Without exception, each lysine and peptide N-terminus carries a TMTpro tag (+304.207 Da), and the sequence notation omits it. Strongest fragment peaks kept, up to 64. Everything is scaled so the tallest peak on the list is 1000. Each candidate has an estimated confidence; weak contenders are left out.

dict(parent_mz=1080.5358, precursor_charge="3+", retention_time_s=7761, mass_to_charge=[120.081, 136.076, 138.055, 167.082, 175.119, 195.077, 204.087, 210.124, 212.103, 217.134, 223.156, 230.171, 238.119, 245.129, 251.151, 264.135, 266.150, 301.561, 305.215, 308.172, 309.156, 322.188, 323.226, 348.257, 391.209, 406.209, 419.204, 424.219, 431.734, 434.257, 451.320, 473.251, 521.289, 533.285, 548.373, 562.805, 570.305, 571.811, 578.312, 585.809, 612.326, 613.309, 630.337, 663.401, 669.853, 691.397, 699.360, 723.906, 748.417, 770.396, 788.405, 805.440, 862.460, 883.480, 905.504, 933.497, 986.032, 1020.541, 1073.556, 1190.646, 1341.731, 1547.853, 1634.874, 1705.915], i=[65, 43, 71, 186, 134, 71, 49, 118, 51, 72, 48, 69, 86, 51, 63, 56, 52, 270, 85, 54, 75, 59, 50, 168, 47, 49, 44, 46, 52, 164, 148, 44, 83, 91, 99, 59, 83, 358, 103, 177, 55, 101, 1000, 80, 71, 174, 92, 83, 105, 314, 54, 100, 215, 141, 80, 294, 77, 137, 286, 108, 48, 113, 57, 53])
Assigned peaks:
ion	m/z
y1 +R	175.119
y2 +F	322.188
y4 +PN	533.285
y5 +P	630.337
b1 +E	434.257
b2 +S	521.289
b3 +G	578.312
b4 +L	691.397
b5 +G	748.417
b6 +G	805.440
b7 +G	862.460
b8 +A	933.497
y3-NH3	419.204
y5-NH3	613.309
y6-H3PO4	699.360
y7-H3PO4	770.396
y8-H3PO4	883.480
y9-H3PO4	1020.541
y11-H3PO4	1190.646
y14-H3PO4	1547.853
y15-H3PO4	1634.874
y16-H3PO4	1705.915
y19-H3PO4^2+	986.032
b10-H3PO4	1073.556
a4	663.401
a8	905.504
int PN	212.103
int PF-CO	217.134
int LH-CO	223.156
int PF	245.129
int LH	251.151
int PPA	266.150
int GLH	308.172
int PPN	309.156
int PPAAS	424.219
imm F	120.081
cleaved tag	305.215
Best hit: ESGLGGGAAS(+79.97)PPAASPFLGLHIAS(+79.97)PPNFR (high, 90%)
PTMs: phosphorylation on S10 and phosphorylation on S24 | Calculated monoisotopic mass: 3238.5538 Da | Share of listed intensity explained: 65% | Cleavages seen: 12 of 28 | Taxon: Mus musculus | Residues whose order the peaks leave open: A9-S24, P26-N27

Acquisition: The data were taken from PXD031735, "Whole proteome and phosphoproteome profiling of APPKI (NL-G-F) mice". The sample material stems from Mus musculus. Sample details: material: brain. Protease used: trypsin. Acquisition: HCD on Q Exactive HF.